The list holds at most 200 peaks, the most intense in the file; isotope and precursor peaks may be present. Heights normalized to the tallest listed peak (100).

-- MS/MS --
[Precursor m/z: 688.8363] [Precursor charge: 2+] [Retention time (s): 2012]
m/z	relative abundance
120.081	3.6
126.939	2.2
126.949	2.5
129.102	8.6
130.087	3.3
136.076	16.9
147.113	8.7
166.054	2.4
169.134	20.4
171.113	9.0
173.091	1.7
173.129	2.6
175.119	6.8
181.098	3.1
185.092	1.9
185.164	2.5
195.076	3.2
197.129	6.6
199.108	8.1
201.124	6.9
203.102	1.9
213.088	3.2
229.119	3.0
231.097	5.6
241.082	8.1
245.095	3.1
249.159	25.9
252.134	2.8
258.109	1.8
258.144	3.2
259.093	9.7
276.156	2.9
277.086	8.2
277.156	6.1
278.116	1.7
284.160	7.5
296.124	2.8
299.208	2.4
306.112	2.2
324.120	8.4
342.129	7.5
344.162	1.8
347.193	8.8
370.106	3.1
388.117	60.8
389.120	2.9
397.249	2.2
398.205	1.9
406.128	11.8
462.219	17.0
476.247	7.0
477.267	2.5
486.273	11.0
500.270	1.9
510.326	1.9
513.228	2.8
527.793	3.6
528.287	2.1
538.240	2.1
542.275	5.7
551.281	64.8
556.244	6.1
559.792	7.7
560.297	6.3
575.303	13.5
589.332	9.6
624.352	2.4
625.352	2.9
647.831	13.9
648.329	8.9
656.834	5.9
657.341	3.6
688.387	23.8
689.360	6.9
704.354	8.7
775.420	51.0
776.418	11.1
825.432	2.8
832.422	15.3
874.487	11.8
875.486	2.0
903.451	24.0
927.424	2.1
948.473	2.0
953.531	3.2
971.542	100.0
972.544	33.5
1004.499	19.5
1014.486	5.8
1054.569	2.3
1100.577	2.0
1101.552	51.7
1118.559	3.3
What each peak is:
971.542,y9
551.281,y10-NH3²⁺
388.117,b3-H2O
1101.552,y10-NH3
775.420,y7
972.544,y9 isotope
169.134,PV-CO internal
462.219,y4
575.303,y5
406.128,b3
874.487,y8
776.418,y7 isotope
486.273,y9²⁺
259.093,b2
347.193,y3
147.113,y1
129.102,y1-H2O
277.086,EM[Oxidation] internal
241.082,b2-H2O
559.792,y10²⁺
284.160,PVS internal
342.129,b3-CH4SO
201.124,SL internal
197.129,PV internal
560.297,y10²⁺ isotope
656.834,p-CH4SO²⁺
231.097,a2
527.793,y10-CH4SO²⁺
657.341,p-CH4SO²⁺ isotope
130.087,y1-NH3
258.144,y2-H2O
953.531,y9-H2O
245.095,M[Oxidation]P internal
229.119,ID internal
625.352,PVSLID internal
389.120,b3-H2O isotope
276.156,y2
173.129,SL-CO internal
477.267,y9-H2O²⁺
875.486,y8 isotope
510.326,PVSLI internal
344.162,M[Oxidation]PV internal
First choice: EEM[Oxidation]PVSLIDAEK [high, 99%]
Modifications: oxidation on M3 | Molecular formula: C58H97N13O23S | Theoretical neutral mass: 1375.6541 Da | Precursor error: +2.9 ppm | Protein's organism: Stylophora pistillata | Termini: one end was not made by the enzyme

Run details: Protein digestion was performed with trypsin. For these spectra the fragmentation method was HCD.